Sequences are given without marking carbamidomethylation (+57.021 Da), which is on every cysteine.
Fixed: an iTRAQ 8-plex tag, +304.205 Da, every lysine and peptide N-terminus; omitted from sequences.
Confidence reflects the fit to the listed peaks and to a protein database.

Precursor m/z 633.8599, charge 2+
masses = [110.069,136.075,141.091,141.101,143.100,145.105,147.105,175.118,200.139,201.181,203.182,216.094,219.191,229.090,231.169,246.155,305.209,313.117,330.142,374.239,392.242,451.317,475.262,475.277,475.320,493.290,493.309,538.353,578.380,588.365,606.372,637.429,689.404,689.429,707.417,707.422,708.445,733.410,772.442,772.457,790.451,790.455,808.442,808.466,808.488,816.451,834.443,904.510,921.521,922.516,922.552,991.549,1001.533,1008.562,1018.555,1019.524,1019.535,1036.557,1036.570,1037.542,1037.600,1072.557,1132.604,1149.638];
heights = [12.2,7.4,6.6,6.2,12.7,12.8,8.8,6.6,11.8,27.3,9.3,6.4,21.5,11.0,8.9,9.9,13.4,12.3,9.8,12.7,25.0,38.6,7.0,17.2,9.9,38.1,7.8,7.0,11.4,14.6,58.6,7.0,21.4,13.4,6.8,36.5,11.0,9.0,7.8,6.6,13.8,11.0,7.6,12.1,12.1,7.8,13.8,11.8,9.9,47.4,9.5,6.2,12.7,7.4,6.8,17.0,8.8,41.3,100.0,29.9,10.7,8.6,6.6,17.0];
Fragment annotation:
  231.17 y2
  305.21 cleaved tag
  330.14 int. TNN
  392.24 b1
  475.28 b2-H2O
  493.29 b2
  578.38 a3
  588.37 b3-H2O
  606.37 b3
  689.40 b4-H2O
  707.42 b4
  790.46 b5-H2O
  808.47 b5
  904.51 b6-H2O
  922.52 b6
  1008.56 a7
  1019.54 b7-NH3
  1036.56 b7
  1132.60 b8-NH3
  1149.64 b8
Peptide matches:
1) STLTTNNIV: 99%
Chemical formula: C47[13C]7H95N14[15N]O19; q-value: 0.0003; Precursor neutral mass: 1265.705 Da; Stretches of unproven order: none

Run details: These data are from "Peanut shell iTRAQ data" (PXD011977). The biological material was derived from Arachis hypogaea. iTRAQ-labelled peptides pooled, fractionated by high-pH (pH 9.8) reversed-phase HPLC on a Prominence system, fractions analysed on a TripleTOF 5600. Sample details: run type: fraction series; material: shell; extract: high-pH reversed-phase peptide fraction; itraq channels: mixed treatment conditions. Proteins were subjected to digestion with trypsin. Spectra were acquired on TripleTOF 5600.